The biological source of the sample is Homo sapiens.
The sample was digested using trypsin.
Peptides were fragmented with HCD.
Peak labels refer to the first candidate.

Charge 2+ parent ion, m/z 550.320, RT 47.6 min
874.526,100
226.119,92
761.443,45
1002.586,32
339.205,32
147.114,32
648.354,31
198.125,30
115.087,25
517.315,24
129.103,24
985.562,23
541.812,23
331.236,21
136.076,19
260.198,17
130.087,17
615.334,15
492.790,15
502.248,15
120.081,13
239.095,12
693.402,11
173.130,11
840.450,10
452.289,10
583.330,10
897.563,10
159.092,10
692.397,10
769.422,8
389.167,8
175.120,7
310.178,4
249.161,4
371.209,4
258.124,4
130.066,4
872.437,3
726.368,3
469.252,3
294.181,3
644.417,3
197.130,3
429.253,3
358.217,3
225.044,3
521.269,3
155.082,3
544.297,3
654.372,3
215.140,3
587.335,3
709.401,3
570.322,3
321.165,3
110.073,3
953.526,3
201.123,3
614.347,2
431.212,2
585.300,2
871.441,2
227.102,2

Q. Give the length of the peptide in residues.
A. Its length is 9 residues.

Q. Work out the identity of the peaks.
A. y(1) +K = 147.114 | y(2) +L = 260.198 | y(3) +A = 331.236 | y(4) +W = 517.315 | y(5) +M = 648.354 | y(6) +L = 761.443 | y(7) +L = 874.526 | y(8) +Q = 1002.586 | b(2) +PQ = 226.119 | b(3) +L = 339.205 | b(4) +L = 452.289 | b(5) +M = 583.330 | b(7) +WA = 840.450 | b(8) +L = 953.526 | y(1)-H2O = 129.103 | y(1)-NH3 = 130.087 | y(7)-NH3 2+ = 429.253 | y(8)-NH3 = 985.562 | a(2) = 198.125 | precursor-NH3 2+ = 541.812 | int(WA) = 258.124 | int(LLM) = 358.217 | int(WAL) = 371.209 | int(MWA) = 389.167 | int(LMW) = 431.212 | int(LMWA) = 502.248 | int(LLMW) = 544.297 | W immonium = 159.092

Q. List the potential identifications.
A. PQLLMWALK (secure)

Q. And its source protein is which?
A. DEP domain-containing protein 1B (DEPDC1B, Q8WUY9), residues 507 to 515.

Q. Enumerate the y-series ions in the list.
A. y1, y2, y3, y4, y5, y6, y7 and y8.